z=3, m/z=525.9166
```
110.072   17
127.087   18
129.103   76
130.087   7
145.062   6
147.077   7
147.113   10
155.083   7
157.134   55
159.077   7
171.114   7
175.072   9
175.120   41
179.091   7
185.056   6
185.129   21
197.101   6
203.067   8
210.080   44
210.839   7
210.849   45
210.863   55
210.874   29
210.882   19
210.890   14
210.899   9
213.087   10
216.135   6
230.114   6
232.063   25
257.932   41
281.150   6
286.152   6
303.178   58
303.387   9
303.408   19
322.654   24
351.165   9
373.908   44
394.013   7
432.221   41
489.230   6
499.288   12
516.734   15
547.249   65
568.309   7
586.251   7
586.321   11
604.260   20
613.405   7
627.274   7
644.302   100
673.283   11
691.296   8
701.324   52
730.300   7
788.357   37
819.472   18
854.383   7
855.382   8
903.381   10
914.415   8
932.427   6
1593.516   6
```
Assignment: ALKDASSDSGPDEQR
Match confidence: high
Also possible: none in contention
Modified residues: none; Precursor mass error: +6.8 ppm; Share of listed intensity explained: 51%; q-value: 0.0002; Protein's organism: Drosophila melanogaster
Fragment assignments:
int(GP-CO): 127.087
int(SG): 145.062
int(SS-CO): 147.077
int(GP): 155.083
a2: 157.134
int(AS): 159.077
int(SS): 175.072
y1: 175.120
int(SD-H2O): 185.056
b2: 185.129
int(SD): 203.067
int(PD): 213.087
y2-NH3: 286.152
y2: 303.178
y5^2+: 322.654
y6^2+: 351.165
y3: 432.221
b5: 499.288
y4: 547.249
b6-H2O: 568.309
b6: 586.321
y5-NH3: 627.274
y5: 644.302
y6: 701.324
y7: 788.357
y8: 903.381
b10-H2O: 914.415
b10: 932.427

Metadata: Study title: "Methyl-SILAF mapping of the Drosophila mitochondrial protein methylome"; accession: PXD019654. The origin of the sample is Drosophila melanogaster. Digestion: trypsin. Frag. method: HCD.